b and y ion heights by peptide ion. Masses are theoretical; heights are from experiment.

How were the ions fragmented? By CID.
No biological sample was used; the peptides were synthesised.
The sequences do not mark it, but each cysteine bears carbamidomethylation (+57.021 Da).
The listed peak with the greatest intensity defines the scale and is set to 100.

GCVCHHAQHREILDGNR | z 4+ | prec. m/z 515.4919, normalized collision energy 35
218.059	6	b2
317.128	1	b3
346.183	6	y3
376.142	1	b6++
436.897	4	y11+++
458.196	2	b11+++
461.210	6	y4
475.690	2	b8++
482.583	6	y12+++
486.765	2	y8++
495.891	3	b12+++
528.270	11	y13+++
533.586	3	b13+++
555.294	3	y9++
571.928	6	b14+++
574.294	2	y5
581.613	38	y14+++
614.636	100	y15+++
619.323	4	y10++
654.842	5	y11++
687.378	1	y6
723.371	7	y12++
743.333	2	b12++
791.901	4	y13++

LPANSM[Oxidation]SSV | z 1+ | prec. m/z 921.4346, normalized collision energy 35
282.181	3	b3
292.150	1	y3
396.224	35	b4
439.186	5	y4
483.256	34	b5
526.218	10	y5
630.292	39	b6
640.261	27	y6
711.298	13	y7
717.324	41	b7
804.356	37	b8
808.351	100	y8

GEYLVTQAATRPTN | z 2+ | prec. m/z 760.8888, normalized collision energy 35
331.161	42	y3
350.135	3	b3
463.219	3	b4
487.262	24	y4
562.287	7	b5
588.310	20	y5
595.812	6	b11++
644.338	2	b12++
659.347	16	y6
663.335	4	b6
667.857	1	y12++
694.862	9	b13++
730.384	11	y7
791.393	5	b7
858.443	5	y8
862.430	11	b8
933.468	14	b9
959.490	15	y9
1034.515	19	b10
1058.559	4	y10
1190.616	100	b11

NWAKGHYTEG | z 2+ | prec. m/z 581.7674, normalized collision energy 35
205.082	6	y2
301.130	36	b2
306.130	14	y3
372.167	20	b3
396.188	4	y7++
429.206	4	b7++
431.706	6	y8++
469.193	17	y4
479.730	26	b8++
500.262	4	b4
524.746	30	y9++
544.251	75	b9++
557.283	6	b5
606.252	2	y5
663.273	24	y6
694.342	26	b6
791.368	31	y7
857.405	38	b7
862.405	100	y8
958.453	15	b8

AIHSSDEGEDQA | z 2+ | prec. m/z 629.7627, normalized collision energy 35
218.114	1	y2
333.140	7	y3
409.219	4	b4
462.183	1	y4
463.696	3	b9++
496.251	8	b5
519.205	8	y5
521.210	21	b10++
537.702	2	y10++
585.239	100	b11++
594.244	3	y11++
611.278	25	b6
648.247	3	y6
740.321	14	b7
797.342	4	b8
850.306	3	y8
926.385	33	b9
1041.412	14	b10

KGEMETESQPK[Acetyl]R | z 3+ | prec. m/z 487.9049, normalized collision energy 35
175.119	2	y1
221.642	14	y3++
285.672	3	y4++
329.188	14	y5++
345.224	3	y2
403.173	7	b7++
442.277	100	y3
444.233	4	y7++
446.207	20	b4
510.719	46	b9++
570.336	7	y4
575.249	8	b5
644.298	5	b11++
657.368	7	y5
676.297	5	b6
805.340	21	b7
892.372	4	b8
1020.430	5	b9

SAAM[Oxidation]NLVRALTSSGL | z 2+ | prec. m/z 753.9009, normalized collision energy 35
276.155	5	y3
363.187	9	y4
402.732	1	y8++
430.226	2	b8++
452.267	1	y9++
464.235	33	y5
465.745	10	b9++
491.192	2	b5
522.287	9	b10++
565.830	5	y11++
572.811	16	b11++
577.319	8	y6
604.276	10	b6
616.327	8	b12++
639.348	24	y12++
648.356	7	y7
659.843	53	b13++
674.866	19	y13++
688.354	100	b14++
703.344	11	b7
710.385	10	y14++
804.457	18	y8
859.445	11	b8
903.526	10	y9
930.483	12	b9
1016.610	3	y10
1043.567	66	b10
1130.653	3	y11
1144.614	34	b11
1231.646	14	b12
1277.688	6	y12

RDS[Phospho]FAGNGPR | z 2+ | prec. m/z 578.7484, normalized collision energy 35
175.119	5	y1
272.135	77	b2
329.193	17	y3
359.685	1	y7++
439.134	11	b3
443.236	12	y4
491.693	1	b9++
500.258	39	y5
571.295	17	y6
657.239	24	b5
714.261	7	b6
718.363	100	y7
828.304	11	b7
885.325	65	b8
982.378	3	b9
1000.388	6	y9

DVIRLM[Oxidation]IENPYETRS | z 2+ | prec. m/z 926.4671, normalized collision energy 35
363.199	38	y3
752.357	25	y6
866.400	62	y7
868.954	100	y14++
873.946	25	b14++
986.534	25	b8
1100.577	12	b9
1489.736	25	b12

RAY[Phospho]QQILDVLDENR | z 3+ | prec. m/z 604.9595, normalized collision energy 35
175.119	1	y1
228.146	2	b2
289.162	4	y2
300.121	1	b4++
323.661	2	y5++
364.150	5	b5++
373.196	3	y6++
418.204	8	y3
420.692	15	b6++
430.709	6	y7++
471.175	3	b3
477.234	21	b7++
487.251	5	y8++
533.231	35	y4
534.747	23	b8++
543.793	9	y9++
584.282	100	b9++
599.234	2	b4
640.824	37	b10++
646.315	21	y5
671.852	2	y11++
698.337	13	b11++
727.292	9	b5
745.384	7	y6
762.858	9	b12++
793.367	11	y12++
819.880	6	b13++
828.885	2	y13++
840.376	7	b6
860.411	14	y7
953.460	2	b7
973.495	5	y8
1068.487	5	b8
1167.556	1	b9